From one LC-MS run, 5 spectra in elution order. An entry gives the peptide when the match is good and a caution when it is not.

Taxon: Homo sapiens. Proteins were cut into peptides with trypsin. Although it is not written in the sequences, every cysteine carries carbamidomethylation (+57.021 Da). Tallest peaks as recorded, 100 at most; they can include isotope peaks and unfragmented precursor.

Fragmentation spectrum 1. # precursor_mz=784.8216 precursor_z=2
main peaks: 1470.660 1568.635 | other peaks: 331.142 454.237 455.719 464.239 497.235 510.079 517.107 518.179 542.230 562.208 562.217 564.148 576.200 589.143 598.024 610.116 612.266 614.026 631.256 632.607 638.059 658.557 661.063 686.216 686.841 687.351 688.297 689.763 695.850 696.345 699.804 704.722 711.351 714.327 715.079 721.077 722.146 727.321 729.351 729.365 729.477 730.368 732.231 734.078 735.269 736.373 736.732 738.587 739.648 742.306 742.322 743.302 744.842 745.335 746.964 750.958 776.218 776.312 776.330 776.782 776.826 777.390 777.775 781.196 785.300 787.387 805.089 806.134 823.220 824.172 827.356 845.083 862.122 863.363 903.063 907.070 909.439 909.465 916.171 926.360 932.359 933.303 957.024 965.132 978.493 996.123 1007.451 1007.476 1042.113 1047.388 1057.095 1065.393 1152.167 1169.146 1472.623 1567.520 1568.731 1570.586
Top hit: TRHS(+79.97)PT(+79.97)PQQSNR
Match probability: 0.50
Also possible: T(+79.97)RHSPT(+79.97)PQQSNR - 0.10
Too few site-determining ions to place the modification firmly.
Ion assignments under the best match: 1568.635 [precursor], 464.239 [b4-H3PO4], 729.365 [y6], 730.368 [y6 isotope], 562.217 [b4], 776.312 [precursor-NH3^2+], 742.306 [b6-H3PO4], 711.351 [y6-H2O], 909.465 [y8-H3PO4], 1047.388 [b8-H2O], 1065.393 [b8]

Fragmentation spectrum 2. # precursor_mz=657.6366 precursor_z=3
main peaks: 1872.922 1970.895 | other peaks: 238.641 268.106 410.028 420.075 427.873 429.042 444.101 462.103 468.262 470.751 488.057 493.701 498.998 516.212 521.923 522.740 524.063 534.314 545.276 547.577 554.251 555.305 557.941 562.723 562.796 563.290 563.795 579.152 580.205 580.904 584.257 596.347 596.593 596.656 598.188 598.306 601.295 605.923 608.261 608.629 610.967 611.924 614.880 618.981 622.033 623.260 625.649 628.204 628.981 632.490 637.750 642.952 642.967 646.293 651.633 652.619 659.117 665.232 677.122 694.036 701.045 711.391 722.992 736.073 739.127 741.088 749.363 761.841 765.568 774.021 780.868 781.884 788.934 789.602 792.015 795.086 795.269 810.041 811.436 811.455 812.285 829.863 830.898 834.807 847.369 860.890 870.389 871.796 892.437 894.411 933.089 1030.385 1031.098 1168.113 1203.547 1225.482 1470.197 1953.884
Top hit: ALQHTES(+79.97)PSETNKPHSK
Match probability: 0.75
Also possible: ALQHTESPS(+79.97)ETNKPHSK - 0.10
Too few site-determining ions to place the modification firmly.
Ion assignments under the best match: 1970.895 [precursor], 749.363 [b7-H3PO4], 829.863 [y14^2+], 651.633 [precursor-H2O^3+], 468.262 [y4], 562.796 [y10^2+], 646.293 [y11^2+], 470.751 [y8^2+], 516.212 [b9^2+], 596.347 [y5], 811.436 [y7], 860.890 [b15-NH3^2+], 780.868 [y14-H3PO4^2+]

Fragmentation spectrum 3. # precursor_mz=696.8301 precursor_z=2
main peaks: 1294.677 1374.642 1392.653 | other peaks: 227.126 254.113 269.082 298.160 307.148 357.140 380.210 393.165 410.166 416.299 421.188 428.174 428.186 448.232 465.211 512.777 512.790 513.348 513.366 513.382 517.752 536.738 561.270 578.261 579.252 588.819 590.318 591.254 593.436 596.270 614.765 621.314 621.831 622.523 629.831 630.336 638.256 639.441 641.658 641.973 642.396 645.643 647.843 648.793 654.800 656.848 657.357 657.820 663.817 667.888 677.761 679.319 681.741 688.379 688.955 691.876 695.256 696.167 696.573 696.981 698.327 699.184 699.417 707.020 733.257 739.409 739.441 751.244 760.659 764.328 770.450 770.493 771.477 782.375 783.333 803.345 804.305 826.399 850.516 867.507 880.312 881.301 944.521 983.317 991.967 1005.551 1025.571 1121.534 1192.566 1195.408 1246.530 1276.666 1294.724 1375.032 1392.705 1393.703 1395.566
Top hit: EAASS(+79.97)PAGEPLRK
Match probability: 0.60
Also possible: EAAS(+79.97)SPAGEPLRK - 0.30
Too few site-determining ions to place the modification firmly.
Ion assignments under the best match: 1392.653 [precursor], 647.843 [precursor-H3PO4^2+], 867.507 [y8], 513.348 [y4], 1192.566 [y11], 699.417 [y6], 428.174 [b5-H3PO4], 642.396 [y5], 770.450 [y7], 1121.534 [y10], 596.270 [b7-H3PO4], 880.312 [b9], 517.752 [y9^2+], 561.270 [y10^2+], 614.765 [b12-H2O^2+], 416.299 [y3], 733.257 [b8-H2O], 1246.530 [b12], 254.113 [b3-H2O]

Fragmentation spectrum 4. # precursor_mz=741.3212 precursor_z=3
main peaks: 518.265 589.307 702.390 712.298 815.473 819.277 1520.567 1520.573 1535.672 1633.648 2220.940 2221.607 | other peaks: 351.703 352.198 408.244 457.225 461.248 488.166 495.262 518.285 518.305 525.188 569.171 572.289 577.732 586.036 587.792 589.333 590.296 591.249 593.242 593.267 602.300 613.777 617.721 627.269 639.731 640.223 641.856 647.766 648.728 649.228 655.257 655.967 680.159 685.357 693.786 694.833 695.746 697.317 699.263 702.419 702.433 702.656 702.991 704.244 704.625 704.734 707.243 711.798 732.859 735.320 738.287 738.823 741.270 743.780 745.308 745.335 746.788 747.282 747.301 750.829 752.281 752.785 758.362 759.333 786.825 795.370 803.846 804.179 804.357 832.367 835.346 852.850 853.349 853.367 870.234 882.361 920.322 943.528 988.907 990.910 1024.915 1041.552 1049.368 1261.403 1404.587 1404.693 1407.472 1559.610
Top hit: S(+79.97)RTS(+79.97)VQTEDDQLIAGQSAR
Match probability: 0.50
Also possible: S(+79.97)RT(+79.97)SVQTEDDQLIAGQSAR - 0.25; SRT(+79.97)S(+79.97)VQTEDDQLIAGQSAR - 0.25
Too few site-determining ions to place the modification firmly.
Ion assignments under the best match: 589.307 [y6], 702.390 [y7], 518.265 [y5], 1633.648 [b13], 1535.672 [b13-H3PO4], 1520.567 [b12], 819.277 [b6], 815.473 [y8], 655.257 [b11-H3PO4^2+], 704.244 [b11^2+], 711.798 [b12-H3PO4^2+], 461.248 [y4], 943.528 [y9], 593.242 [b5-H3PO4], 525.188 [b8^2+], 351.703 [y7^2+], 1049.368 [b8], 1407.472 [b11], 408.244 [y8^2+], 920.322 [b7], 685.357 [y7-NH3], 735.320 [precursor-H2O^3+], 803.846 [b14-H3PO4^2+], 752.785 [b12-NH3^2+ isotope], 832.367 [b15-H3PO4^2+], 640.223 [b10^2+], 752.281 [b12-NH3^2+], 988.907 [b17^2+], 1041.552 [y10-NH3], 572.289 [y6-NH3], 1261.403 [b10-H2O], 852.850 [b14^2+]

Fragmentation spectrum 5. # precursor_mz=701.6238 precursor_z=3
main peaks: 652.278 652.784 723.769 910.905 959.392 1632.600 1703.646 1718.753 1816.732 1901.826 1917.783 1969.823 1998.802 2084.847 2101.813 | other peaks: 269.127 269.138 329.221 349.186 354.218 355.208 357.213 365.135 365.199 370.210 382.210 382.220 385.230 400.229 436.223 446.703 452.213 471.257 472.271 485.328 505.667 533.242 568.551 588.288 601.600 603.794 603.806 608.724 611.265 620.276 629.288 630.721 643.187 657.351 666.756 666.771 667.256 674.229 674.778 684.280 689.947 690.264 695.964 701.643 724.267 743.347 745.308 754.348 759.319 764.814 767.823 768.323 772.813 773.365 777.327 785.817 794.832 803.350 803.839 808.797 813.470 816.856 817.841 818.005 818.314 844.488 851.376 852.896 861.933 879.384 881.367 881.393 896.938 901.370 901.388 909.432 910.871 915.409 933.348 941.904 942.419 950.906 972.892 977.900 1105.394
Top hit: NATLAWDSSHSS(+79.97)IQNS(+79.97)PK
Match probability: 0.80
Ion assignments: 1703.646 [y14], 1816.732 [y15], 1632.600 [y13], 1917.783 [y16], 959.392 [y16^2+], 1718.753 [y15-H3PO4], 723.769 [y12^2+], 754.348 [b7-H2O], 471.257 [b5], 382.210 [b4-H2O], 620.276 [b12-H3PO4^2+], 269.127 [b3-H2O], 674.778 [y12-H3PO4^2+], 767.823 [y13-H3PO4^2+], 724.267 [y12^2+ isotope], 933.348 [y7], 881.367 [b16-H3PO4^2+], 533.242 [b10-H2O^2+], 357.213 [internal ATLA]